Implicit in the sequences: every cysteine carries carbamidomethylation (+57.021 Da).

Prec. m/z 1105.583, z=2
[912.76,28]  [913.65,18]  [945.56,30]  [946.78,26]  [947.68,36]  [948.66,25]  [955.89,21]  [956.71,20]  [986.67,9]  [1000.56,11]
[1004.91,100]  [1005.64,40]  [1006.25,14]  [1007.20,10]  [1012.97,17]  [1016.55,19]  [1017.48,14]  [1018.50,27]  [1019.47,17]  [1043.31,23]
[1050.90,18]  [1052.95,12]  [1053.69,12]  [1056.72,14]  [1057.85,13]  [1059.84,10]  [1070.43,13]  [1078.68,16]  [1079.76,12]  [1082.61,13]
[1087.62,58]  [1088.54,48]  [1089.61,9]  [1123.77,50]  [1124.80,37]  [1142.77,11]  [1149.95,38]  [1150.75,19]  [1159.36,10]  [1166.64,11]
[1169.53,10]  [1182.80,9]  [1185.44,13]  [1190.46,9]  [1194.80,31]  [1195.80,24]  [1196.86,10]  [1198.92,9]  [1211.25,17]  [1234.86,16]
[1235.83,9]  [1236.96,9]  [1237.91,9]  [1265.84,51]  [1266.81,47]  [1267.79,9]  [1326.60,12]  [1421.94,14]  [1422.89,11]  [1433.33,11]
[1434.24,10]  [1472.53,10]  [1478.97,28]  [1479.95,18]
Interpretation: AMPGMMIGGVAAPIALAAAAAAAGR (0.90)
Modified residues: none
Explained intensity: 46%
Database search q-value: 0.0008
Taxon: Chlamydomonas reinhardtii
Observed mass: 2209.151 Da
Residues the ladder does not order: A1-M2, P3-I7, G9-V10, P13-I14, A15-R25
Peaks accounted for: {"y23^2": 1004.91, "b12": 1087.62, "y15": 1265.84, "y13": 1123.77, "b12 isotope": 1088.54, "y15 isotope": 1266.81, "y13 isotope": 1124.80, "y14": 1194.80, "b10": 945.56, "y18": 1478.97, "y14 isotope": 1195.80, "b11": 1016.55, "y18 isotope": 1479.95, "y11": 913.65, "y17": 1421.94, "b11 isotope": 1017.48, "y17 isotope": 1422.89, "b13-18": 1166.64}

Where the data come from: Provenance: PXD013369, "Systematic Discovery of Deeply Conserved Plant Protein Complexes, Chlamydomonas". The biological material was derived from Chlamydomonas reinhardtii. Experimental condition: run type: fraction series; strain: UTEX 2337 (cell wall-less); material: whole cells; extract: nuclear extract (CelLytic PN kit); method: size exclusion fractionation (BioSep-SEC-s4000), Orbitrap Fusion; fraction: 27. Protein cleavage by trypsin. Fragment m/z values are accurate only to about 0.5.